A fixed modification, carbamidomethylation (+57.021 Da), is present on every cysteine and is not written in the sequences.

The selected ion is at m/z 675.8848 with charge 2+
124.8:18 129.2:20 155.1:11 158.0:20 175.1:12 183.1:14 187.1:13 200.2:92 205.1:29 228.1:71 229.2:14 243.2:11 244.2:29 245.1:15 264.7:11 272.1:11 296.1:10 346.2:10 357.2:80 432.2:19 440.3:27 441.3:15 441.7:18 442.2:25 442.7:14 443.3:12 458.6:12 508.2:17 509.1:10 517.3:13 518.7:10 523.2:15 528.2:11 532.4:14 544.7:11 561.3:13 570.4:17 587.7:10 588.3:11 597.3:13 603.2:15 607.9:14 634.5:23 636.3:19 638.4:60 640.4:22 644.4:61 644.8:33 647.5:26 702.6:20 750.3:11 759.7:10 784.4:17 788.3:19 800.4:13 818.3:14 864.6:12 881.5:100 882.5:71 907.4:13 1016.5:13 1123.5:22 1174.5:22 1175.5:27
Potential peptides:
1. NIEIPSEKPVPK	99%
PTMs: none
Formula: C61H103N15O19
Mass error: -0.3 ppm
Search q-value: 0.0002
Observed mass: 1349.755 Da
Peak identities: 129.2 is y1-H2O | 200.2 is a2 | 228.1 is b2 | 244.2 is y2 | 357.2 is b3 | 440.3 is y4 | 442.2 is a4 | 636.3 is b6-H2O | 784.4 is y7 | 881.5 is y8 | 882.5 is y8 13C | 1123.5 is y10

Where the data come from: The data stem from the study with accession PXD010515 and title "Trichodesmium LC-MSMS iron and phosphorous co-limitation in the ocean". Species sampled: Trichodesmium erythraeum IMS101. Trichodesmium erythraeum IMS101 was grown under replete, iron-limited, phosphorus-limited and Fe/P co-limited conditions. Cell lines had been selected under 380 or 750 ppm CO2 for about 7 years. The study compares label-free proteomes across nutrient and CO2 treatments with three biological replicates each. The sample: strain: IMS101. Protease used: trypsin. Mass spectrometer used: Orbitrap Fusion. The fragment scans are low resolution (about ±0.5 m/z).